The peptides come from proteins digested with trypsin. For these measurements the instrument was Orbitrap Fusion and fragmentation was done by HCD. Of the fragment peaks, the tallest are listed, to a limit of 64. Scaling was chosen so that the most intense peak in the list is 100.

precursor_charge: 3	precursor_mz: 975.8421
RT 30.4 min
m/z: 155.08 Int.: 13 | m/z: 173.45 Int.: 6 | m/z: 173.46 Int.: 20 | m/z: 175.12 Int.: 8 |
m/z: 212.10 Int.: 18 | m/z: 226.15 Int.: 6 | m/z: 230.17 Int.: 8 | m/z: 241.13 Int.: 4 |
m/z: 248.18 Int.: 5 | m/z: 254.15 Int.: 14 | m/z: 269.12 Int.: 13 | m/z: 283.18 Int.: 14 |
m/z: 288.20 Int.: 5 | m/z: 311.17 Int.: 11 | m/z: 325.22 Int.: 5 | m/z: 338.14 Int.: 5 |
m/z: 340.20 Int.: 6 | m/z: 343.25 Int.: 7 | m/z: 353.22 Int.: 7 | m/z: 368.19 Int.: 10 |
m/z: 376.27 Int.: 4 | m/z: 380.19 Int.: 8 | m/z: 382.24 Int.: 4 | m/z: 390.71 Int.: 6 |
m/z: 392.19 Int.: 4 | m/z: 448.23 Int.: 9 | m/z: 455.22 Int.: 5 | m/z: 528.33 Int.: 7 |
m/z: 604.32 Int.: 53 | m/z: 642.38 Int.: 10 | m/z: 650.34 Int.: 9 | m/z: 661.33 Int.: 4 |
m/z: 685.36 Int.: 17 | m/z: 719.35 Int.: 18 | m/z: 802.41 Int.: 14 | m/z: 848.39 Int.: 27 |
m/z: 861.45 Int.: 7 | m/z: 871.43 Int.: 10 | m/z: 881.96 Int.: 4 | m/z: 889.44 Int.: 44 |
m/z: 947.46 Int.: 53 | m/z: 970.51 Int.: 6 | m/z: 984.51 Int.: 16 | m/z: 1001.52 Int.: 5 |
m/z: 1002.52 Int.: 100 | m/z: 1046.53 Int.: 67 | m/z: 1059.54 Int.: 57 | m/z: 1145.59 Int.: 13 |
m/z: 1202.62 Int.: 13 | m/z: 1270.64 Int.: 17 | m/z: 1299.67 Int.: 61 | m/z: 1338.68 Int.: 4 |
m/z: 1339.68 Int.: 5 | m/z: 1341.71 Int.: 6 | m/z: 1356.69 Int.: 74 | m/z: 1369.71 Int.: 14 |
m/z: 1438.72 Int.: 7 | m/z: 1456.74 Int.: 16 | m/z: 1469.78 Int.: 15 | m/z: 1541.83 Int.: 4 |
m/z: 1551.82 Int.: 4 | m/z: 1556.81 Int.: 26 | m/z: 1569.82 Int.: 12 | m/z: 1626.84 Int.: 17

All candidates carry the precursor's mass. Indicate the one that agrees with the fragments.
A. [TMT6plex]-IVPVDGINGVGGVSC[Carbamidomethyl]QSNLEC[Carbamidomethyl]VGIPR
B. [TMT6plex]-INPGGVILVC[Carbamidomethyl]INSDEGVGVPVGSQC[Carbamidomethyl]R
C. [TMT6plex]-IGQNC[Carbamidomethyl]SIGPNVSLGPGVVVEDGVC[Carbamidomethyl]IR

[TMT6plex]-IGQNC[Carbamidomethyl]SIGPNVSLGPGVVVEDGVC[Carbamidomethyl]IR, option C. Matched ions (b and y): 2 for A, 2 for B and 27 for C.

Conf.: high, 99%
Peak labels: 175.12 [y_1], 288.20 [y_2], 448.23 [y_3], 604.32 [y_5], 719.35 [y_6], 848.39 [y_7], 947.46 [y_8], 1046.53 [y_9], 1145.59 [y_10], 1202.62 [y_11], 1299.67 [y_12], 650.34 [y_12++], 1356.69 [y_13], 1469.78 [y_14], 1556.81 [y_15], 343.25 [b_1], 528.33 [b_3], 642.38 [b_4], 802.41 [b_5], 889.44 [b_6], 1002.52 [b_7], 1059.54 [b_8], 1270.64 [b_10], 1369.71 [b_11], 1456.74 [b_12], 1569.82 [b_13], 1626.84 [b_14], 1338.68 [y_13-H2O], 871.43 [b_6-H2O], 984.51 [b_7-H2O], 1438.72 [b_12-H2O], 1551.82 [b_13-H2O], 861.45 [a_6], 1341.71 [a_11], 1541.83 [a_13], 155.08 [int GP], 212.10 [int PN], 254.15 [int PGV], 269.12 [int GPN], 311.17 [int PNV], 353.22 [int PGVV], 368.19 [int GPNV], 230.17 [intact tag], 1339.68 [y_13-H2O isotope]